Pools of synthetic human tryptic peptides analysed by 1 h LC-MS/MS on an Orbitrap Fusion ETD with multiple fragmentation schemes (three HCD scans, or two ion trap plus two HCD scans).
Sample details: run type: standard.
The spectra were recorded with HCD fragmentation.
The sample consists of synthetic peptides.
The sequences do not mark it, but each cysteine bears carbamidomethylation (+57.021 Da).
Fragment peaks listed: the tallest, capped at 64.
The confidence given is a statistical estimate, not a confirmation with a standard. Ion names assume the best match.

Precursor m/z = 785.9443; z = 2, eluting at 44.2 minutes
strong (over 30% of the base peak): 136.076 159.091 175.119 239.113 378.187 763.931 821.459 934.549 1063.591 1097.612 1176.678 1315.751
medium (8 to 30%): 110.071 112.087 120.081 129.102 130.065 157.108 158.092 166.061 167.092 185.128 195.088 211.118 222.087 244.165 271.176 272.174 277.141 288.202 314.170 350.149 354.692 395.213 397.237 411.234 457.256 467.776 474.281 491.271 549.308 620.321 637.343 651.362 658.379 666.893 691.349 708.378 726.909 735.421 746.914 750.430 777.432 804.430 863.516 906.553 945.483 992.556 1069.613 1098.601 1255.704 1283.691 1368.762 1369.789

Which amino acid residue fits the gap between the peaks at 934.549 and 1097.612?
Here the gap is 163.063, a match for tyrosine (Y) with its residue mass of 163.063.

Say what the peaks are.
110.071: imm. H, 112.087: imm. R-NH3, 136.076: imm. Y, 157.108: y1-H2O, 158.092: y1-NH3, 159.091: imm. W, 175.119: y1, 185.128: LA internal, 211.118: a2, 239.113: b2, 271.176: y2-NH3, 288.202: y2, 314.170: LAE internal, 350.149: YW internal, 354.692: b6^2+, 378.187: b3-NH3, 395.213: b3, 411.234: b7^2+, 457.256: y3-NH3, 467.776: b8^2+, 474.281: y3, 491.271: b4-NH3, 549.308: b9^2+, 620.321: y4-NH3, 637.343: y4, 658.379: y10-NH3^2+, 666.893: y10^2+, 691.349: b6-NH3, 708.378: b6, 726.909: y11-NH3^2+, 735.421: y11^2+, 750.430: y5, 777.432: precursor-NH3^2+, 804.430: b7-NH3, 821.459: b7, 863.516: y6, 906.553: a8, 934.549: b8, 992.556: y7, 1063.591: y8, 1069.613: a9, 1097.612: b9, 1176.678: y9, 1283.691: b10, 1315.751: y10-NH3

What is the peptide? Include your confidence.
THRLAEIIYWIR
Assignment confidence: high, 99%
Next best: none found

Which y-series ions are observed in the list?
y1, y2, y3, y4, y5, y6, y7, y8, y9, y10 and y11.

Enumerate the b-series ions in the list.
b2, b3, b6, b7, b8, b9 and b10.

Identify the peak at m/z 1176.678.
m/z 1176.678 is assigned as y9, that is, the last 9 residues (LAEIIYWIR), charge 1+.